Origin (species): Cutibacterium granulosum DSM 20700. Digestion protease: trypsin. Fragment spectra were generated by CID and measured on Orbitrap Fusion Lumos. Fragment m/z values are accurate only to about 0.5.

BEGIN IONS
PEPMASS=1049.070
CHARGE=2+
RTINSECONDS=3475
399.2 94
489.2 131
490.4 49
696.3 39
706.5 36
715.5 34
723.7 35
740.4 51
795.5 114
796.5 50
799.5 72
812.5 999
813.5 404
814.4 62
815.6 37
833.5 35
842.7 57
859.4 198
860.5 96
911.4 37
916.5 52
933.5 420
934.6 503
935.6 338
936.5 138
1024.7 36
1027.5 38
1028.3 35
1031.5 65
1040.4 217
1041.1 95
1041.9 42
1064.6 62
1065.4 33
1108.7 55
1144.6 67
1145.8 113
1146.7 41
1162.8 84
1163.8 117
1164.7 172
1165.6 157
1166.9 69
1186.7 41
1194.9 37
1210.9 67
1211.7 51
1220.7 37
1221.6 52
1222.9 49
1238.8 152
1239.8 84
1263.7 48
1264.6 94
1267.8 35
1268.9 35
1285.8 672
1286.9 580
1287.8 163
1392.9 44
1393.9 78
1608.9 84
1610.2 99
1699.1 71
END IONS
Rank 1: RLEAAGVDVLTIPGSELGSGR, 99%
Mods: none | Formula: C89H153N27O31 | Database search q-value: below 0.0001 | Source protein: Arginine deiminase (arcA, U1EWG7) | Residues: 368-388 | Observed mass: 2096.125 Da
Peak identities:
mz,ion
399.2,b3
489.2,y5
490.4,y5 iso1
795.5,b8-NH3
796.5,b8-NH3 iso1
812.5,b8
813.5,b8 iso1
859.4,y9
860.5,y9 iso1
911.4,b9
933.5,b19++
1040.4,p-H2O++
1108.7,b11-NH3
1186.7,y12
1220.7,b12-H2O
1221.6,b12-NH3
1238.8,b12
1239.8,b12 iso1
1267.8,y13-H2O
1285.8,y13
1286.9,y13 iso1
1392.9,b14
1608.9,b16